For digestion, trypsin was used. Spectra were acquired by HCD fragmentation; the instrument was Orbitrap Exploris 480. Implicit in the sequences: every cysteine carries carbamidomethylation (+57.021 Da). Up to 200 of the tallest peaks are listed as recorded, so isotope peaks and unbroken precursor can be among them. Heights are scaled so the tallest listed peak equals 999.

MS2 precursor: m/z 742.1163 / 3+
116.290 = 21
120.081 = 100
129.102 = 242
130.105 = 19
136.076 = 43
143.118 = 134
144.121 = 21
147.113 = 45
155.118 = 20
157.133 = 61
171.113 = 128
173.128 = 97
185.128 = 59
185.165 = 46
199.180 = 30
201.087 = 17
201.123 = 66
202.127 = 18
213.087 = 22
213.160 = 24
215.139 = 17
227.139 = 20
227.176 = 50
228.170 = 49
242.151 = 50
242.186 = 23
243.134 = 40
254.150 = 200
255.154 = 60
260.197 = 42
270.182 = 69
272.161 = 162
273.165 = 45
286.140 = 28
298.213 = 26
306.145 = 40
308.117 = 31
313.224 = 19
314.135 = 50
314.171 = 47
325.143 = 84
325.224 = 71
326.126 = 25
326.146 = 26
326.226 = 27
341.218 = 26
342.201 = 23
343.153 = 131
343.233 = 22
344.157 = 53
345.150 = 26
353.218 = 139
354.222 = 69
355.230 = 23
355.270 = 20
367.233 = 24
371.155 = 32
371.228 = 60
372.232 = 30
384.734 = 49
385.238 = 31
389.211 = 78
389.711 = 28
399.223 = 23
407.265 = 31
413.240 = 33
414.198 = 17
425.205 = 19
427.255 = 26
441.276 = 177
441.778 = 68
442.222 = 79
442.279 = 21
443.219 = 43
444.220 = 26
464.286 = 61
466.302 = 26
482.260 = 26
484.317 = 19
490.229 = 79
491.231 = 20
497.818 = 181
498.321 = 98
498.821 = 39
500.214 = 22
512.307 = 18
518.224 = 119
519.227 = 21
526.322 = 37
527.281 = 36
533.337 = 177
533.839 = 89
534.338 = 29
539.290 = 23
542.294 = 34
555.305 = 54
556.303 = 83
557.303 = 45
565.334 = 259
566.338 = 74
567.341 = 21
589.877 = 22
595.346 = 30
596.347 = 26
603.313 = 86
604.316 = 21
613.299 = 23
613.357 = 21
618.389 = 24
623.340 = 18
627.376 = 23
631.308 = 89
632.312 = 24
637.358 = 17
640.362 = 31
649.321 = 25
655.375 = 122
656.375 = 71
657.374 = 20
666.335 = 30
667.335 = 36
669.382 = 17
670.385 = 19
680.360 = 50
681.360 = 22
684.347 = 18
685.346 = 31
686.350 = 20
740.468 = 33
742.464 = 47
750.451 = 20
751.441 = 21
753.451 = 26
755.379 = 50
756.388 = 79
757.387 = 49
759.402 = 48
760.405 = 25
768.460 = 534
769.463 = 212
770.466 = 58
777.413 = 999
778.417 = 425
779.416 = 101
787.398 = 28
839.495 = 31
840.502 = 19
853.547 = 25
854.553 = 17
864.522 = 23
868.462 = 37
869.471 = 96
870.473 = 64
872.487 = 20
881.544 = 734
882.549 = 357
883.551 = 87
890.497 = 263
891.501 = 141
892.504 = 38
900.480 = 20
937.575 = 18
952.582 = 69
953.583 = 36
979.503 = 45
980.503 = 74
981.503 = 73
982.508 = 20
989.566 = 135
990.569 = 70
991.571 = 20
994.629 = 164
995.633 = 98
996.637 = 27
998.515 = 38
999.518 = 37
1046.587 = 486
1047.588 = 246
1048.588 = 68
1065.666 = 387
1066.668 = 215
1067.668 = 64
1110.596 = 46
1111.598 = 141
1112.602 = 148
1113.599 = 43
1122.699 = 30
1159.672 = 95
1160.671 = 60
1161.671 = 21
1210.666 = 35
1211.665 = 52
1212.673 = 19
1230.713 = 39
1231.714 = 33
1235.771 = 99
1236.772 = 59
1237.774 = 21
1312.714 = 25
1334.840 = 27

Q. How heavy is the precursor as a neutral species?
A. The neutral mass is 2223.327 Da, from (m/z − 1.00728) × 3.

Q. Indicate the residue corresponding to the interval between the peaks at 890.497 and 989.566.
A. Here the gap is 99.069, a match for valine (V) with its residue mass of 99.068.

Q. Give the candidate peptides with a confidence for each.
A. KLQGDLIILAIGVIPDTGFLK (confidence 99%)

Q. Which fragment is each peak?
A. 120.081 (imm F) | 129.102 (y1-18) | 130.105 (y1-18 isotope) | 143.118 (internal IG-28) | 144.121 (internal IG-28 isotope) | 147.113 (y1) | 157.133 (internal LA-28) | 171.113 (internal IG) | 185.128 (internal LA) | 185.165 (internal VI-28) | 199.180 (internal LI-28) | 213.087 (internal PD) | 213.160 (internal VI) | 227.176 (internal LI) | 242.151 (internal LQ) | 242.186 (b2) | 260.197 (y2) | 270.182 (internal IGV) | 286.140 (internal GDL) | 298.213 (internal ILA) | 306.145 (internal TGF) | 314.135 (internal PDT) | 341.218 (internal AIGV) | 342.201 (internal DLI) | 353.218 (b3-17) | 354.222 (b3-17 isotope) | 367.233 (internal GVIP) | 371.155 (internal PDTG) | 384.734 (b7^2+) | 385.238 (b7^2+ isotope) | 389.211 (y7^2+) | 389.711 (y7^2+ isotope) | 399.223 (internal GDLI) | 407.265 (y3) | 414.198 (internal LQGD) | 441.276 (b8^2+) | 441.778 (b8^2+ isotope) | 442.279 (b8^2+ 2nd isotope) | 464.286 (y4) | 497.818 (b9^2+) | 498.321 (b9^2+ isotope) | 498.821 (b9^2+ 2nd isotope) | 518.224 (internal PDTGF) | 519.227 (internal PDTGF isotope) | 533.337 (b10^2+) | 533.839 (b10^2+ isotope) | 534.338 (b10^2+ 2nd isotope) | 542.294 (b5) | 565.334 (y5) | 566.338 (y5 isotope) | 567.341 (y5 2nd isotope) | 589.877 (b11^2+) | 618.389 (b12^2+) | 631.308 (internal PDTGFL) | 632.312 (internal PDTGFL isotope) | 655.375 (b6) | 656.375 (b6 isotope) | 657.374 (b6 2nd isotope) | 680.360 (y6) | 681.360 (y6 isotope) | 740.468 (a7) | 750.451 (b7-18) | 751.441 (b7-17) | 759.402 (y7-18) | 760.405 (y7-18 isotope) | 768.460 (b7) | 769.463 (b7 isotope) | 770.466 (b7 2nd isotope) | 777.413 (y7) | 778.417 (y7 isotope) | 779.416 (y7 2nd isotope) | 853.547 (a8) | 854.553 (a8 isotope) | 864.522 (b8-17) | 872.487 (y8-18) | 881.544 (b8) | 882.549 (b8 isotope) | 883.551 (b8 2nd isotope) | 890.497 (y8) | 891.501 (y8 isotope) | 892.504 (y8 2nd isotope) | 989.566 (y9) | 990.569 (y9 isotope) | 991.571 (y9 2nd isotope) | 994.629 (b9) | 995.633 (b9 isotope) | 996.637 (b9 2nd isotope) | 1046.587 (y10) | 1047.588 (y10 isotope) | 1048.588 (y10 2nd isotope) | 1065.666 (b10) | 1066.668 (b10 isotope) | 1067.668 (b10 2nd isotope) | 1159.672 (y11) | 1160.671 (y11 isotope) | 1161.671 (y11 2nd isotope) | 1230.713 (y12) | 1231.714 (y12 isotope) | 1235.771 (b12) | 1236.772 (b12 isotope) | 1237.774 (b12 2nd isotope) | 1334.840 (b13)